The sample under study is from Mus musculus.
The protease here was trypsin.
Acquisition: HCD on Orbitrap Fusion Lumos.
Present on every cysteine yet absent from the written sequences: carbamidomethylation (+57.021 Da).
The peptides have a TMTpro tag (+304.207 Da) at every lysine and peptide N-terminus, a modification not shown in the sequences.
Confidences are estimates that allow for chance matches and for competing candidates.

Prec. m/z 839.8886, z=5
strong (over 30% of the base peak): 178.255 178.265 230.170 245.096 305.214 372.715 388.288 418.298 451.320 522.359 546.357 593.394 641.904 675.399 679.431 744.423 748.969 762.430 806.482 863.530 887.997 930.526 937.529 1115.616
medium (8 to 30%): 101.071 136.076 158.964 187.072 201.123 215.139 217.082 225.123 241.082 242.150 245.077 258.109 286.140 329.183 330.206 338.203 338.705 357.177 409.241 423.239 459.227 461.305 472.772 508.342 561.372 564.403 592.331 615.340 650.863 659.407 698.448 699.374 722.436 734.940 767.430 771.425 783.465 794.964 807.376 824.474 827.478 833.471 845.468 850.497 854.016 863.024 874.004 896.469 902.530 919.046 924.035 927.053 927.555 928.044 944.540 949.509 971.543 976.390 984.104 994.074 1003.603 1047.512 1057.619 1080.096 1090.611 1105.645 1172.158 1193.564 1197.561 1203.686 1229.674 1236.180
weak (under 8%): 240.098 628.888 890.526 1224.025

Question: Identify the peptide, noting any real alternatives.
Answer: LQESPAPEKGEVLGDALQLDTLKQEAAK
Assignment confidence: confident, 99%
Not ruled out: n/a

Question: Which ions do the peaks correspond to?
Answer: y1 451.32 | y2 522.36 | y3 593.39 | y4 722.44 | y5 850.50 | y6^2 641.90 | y7^2 698.45 | y8^2 748.97 | y9^2 806.48 | y10^2 863.02 | y11^2 927.05 | b1 418.30 | b2 546.36 | b3 675.40 | b4 762.43 | b6 930.53 | b9^2 794.96 | b11^2 888.00 | b12^2 937.53 | b13^2 994.07 | b15^2 1080.10 | b16^2 1115.62 | b17^2 1172.16 | b18^2 1236.18 | y5-NH3 833.47 | y10-H2O^2 854.02 | b4-H2O 744.42 | a6 902.53 | GE internal 187.07 | TL internal 215.14 | ES internal 217.08 | QE-H2O internal 240.10 | LQ internal 242.15 | QE internal 258.11 | GEV internal 286.14 | QLD internal 357.18 | KQ internal 561.37 | PEK internal 659.41 | PEKGE internal 845.47 | PEKGEV internal 944.54 | imm. Q 101.07 | tag ion 305.21 | y10^2 iso1 863.53 | y11^2 iso1 927.56

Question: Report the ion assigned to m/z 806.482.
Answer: Ion: y9^2. m/z: 806.482. Corresponds to the last 9 residues (DTLKQEAAK), charge 2+.

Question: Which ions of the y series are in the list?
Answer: y1, y2, y3, y4, y5, y6, y7, y8, y9, y10 and y11.

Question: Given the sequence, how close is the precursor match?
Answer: With a calculated m/z of 839.8852, the error comes to +4.1 ppm.